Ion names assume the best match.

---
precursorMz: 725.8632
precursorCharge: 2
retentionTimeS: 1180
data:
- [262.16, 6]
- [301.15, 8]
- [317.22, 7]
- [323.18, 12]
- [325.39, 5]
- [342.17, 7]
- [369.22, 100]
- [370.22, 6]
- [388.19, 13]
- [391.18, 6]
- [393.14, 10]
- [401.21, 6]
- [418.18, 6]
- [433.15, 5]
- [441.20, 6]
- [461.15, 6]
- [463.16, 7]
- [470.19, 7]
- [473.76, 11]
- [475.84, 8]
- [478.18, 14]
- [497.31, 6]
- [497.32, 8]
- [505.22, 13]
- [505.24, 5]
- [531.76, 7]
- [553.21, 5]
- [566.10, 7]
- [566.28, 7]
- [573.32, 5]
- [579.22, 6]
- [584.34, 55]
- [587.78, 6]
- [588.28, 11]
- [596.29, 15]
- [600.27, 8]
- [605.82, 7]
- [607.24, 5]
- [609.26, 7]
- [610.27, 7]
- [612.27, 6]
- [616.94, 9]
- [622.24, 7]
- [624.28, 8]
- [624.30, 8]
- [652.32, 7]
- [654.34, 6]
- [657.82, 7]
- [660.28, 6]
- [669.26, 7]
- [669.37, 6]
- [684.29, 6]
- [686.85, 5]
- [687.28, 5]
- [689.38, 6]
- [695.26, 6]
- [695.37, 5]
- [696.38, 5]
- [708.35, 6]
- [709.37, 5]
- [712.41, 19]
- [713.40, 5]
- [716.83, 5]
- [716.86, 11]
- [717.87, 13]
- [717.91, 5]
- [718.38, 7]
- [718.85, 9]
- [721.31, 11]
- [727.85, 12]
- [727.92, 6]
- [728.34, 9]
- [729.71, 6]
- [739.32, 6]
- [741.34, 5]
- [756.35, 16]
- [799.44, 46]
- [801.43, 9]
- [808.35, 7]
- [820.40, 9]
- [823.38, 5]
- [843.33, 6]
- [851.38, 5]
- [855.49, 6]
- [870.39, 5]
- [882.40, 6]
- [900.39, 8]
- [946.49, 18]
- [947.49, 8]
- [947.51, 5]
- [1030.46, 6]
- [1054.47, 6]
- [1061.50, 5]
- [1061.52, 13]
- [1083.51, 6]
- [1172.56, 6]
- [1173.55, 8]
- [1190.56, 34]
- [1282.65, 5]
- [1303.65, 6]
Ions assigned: 369.22 [y3 +PPR], 497.32 [y4 +K], 584.34 [y5 +S], 712.41 [y6 +Q], 799.44 [y7 +S], 946.49 [y8 +F], 473.76 [y8(2+)], 1061.52 [y9 +D], 1190.56 [y10 +E], 1303.65 [y11 +I], 652.32 [y11(2+)], 505.24 [b4], 739.32 [b6 +FS], 695.37 [y6-NH3], 1172.56 [y10-H2O], 1173.55 [y10-NH3], 721.31 [b6-H2O], 716.86 [precursor-H2O(2+)], 478.18 [DFSQ internal]
Top candidate: FIEDFSQSKPPR
Probability correct: 0.99
PTMs: none
Molecular formula: C66H99N17O20
Calculated monoisotopic mass: 1449.7252 Da
Matched intensity: 40%
Cleavages seen: 9 of 11
Neutral mass: 1449.712 Da

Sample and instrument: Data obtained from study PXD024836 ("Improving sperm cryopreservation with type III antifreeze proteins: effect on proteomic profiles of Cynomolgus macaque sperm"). Sample conditions: organism: Macaca fascicularis; material: sperm. Enzymatic digestion was performed using trypsin. The measurements were made on timsTOF Pro.